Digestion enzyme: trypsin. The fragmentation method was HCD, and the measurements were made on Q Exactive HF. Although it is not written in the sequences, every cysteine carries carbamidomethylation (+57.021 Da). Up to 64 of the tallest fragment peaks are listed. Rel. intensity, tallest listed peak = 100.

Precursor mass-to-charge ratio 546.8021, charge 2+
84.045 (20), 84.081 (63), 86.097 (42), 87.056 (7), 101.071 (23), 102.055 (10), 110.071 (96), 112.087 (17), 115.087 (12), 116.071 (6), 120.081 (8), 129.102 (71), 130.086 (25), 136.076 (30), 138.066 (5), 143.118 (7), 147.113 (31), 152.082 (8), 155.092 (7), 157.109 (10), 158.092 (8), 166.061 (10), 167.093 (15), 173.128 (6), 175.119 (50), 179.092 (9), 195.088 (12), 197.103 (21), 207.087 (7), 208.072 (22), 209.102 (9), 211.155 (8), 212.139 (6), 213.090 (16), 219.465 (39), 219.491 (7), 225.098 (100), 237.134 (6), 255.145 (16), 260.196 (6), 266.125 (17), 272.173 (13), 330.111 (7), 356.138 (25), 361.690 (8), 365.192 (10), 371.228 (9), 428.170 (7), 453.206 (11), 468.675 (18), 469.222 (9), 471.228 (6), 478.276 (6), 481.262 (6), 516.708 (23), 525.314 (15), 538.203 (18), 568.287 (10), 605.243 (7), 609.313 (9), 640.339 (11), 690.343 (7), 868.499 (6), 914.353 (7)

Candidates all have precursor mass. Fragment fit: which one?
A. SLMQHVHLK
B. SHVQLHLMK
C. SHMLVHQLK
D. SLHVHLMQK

Option C, SHMLVHQLK. b and y ion matches: 2 for A, 3 for B, 8 for C and 1 for D.

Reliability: 99%
Peak annotations: 84.05 immonium Q-17; 84.08 immonium K-17; 86.10 immonium L/I; 101.07 immonium Q; 110.07 immonium H; 129.10 y1-18; 130.09 y1-17; 147.11 y1; 197.10 a2; 207.09 b2-18; 225.10 b2; 260.20 y2; 356.14 b3; 365.19 int VHQ; 371.23 y3-17; 469.22 b4; 478.28 int LVHQ; 481.26 int HMLV; 525.31 y4; 568.29 b5; 868.50 y7